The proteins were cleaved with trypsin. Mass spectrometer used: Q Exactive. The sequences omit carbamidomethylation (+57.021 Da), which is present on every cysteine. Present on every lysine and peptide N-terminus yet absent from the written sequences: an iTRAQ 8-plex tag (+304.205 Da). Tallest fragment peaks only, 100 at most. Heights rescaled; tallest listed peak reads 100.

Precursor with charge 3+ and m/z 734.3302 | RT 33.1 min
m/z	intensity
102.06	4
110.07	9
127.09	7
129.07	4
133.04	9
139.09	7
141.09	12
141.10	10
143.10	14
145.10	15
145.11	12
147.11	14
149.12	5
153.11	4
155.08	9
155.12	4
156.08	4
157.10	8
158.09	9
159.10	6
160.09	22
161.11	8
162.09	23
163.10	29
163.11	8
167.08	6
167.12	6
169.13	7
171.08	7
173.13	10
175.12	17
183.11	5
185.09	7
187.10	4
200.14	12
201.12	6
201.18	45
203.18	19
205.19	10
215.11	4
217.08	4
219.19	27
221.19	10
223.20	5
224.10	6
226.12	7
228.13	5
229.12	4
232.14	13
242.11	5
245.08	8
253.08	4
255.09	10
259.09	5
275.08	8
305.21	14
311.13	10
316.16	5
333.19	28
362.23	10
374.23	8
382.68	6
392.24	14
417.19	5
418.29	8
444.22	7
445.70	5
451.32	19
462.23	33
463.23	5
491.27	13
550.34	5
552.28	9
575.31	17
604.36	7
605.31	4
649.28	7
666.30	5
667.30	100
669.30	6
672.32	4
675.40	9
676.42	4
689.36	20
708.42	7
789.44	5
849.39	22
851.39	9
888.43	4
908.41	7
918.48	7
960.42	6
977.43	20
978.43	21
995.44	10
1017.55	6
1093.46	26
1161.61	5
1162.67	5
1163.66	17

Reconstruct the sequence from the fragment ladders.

The precursor's neutral mass is 2199.969 Da, given m/z 734.3302 and charge 3+.

Starting from water plus a proton (19.018), the y series reads from the C-terminus:
y1 175.12: +156.10 = R
y2 232.14: +57.02 = G
y3 333.19: +101.05 = T
y4 462.23: +129.04 = E
y5 575.31: +113.08 = L/I
y6 689.36: +114.05 = N
y7 849.39: +160.03 = C(+57.02)
y8 978.43: +129.04 = E
y9 1093.46: +115.03 = D
Subtract the last y ion from the whole peptide (MH+): 1107.52 = unidentified residues

Beginning at a proton (1.007), read the b ions from the N-terminus:
b1 392.24: +391.23 = S with the terminal +304.21
b2 552.28: +160.04 = C(+57.02)
b3 667.30: +115.02 = D
b5 851.39: +184.09 = a gap consistent with P + S
b6 908.41: +57.02 = G
b7 995.44: +87.03 = S

Across the two ladders, b 995.44 to the complement of y 1093.46: 113.08 = L/I

Putting the steps together: SCD[184.09 Da]GSLDECNLETGR. This is not a full sequence. Read L as L or I.

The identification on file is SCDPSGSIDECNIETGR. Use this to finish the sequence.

PS weighs 184.085, for the gap of 184.09.
Whole peptide: calculated 2199.968 Da, measured 2199.969.

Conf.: confident, 99%
Marked peaks: b(3) (667.30), y(4) (462.23), y(3) (333.19), y(9) (1093.46), y(7) (849.39), y(8) (978.43), b(7)-H2O (977.43), y(6) (689.36), y(5) (575.31), y(1) (175.12), b(1) (392.24), y(2) (232.14), b(7) (995.44), y(1)-NH3 (158.09), Imm-C(cam) (133.04), b(5) (851.39), b(2) (552.28), b(6) (908.41), y(4)-H2O (444.22), int. PSG-H2O (224.10), y(8)-H2O (960.42), int. PSG (242.11), y(3)-NH3 (316.16), Imm-E (102.06), y(2)-NH3 (215.11)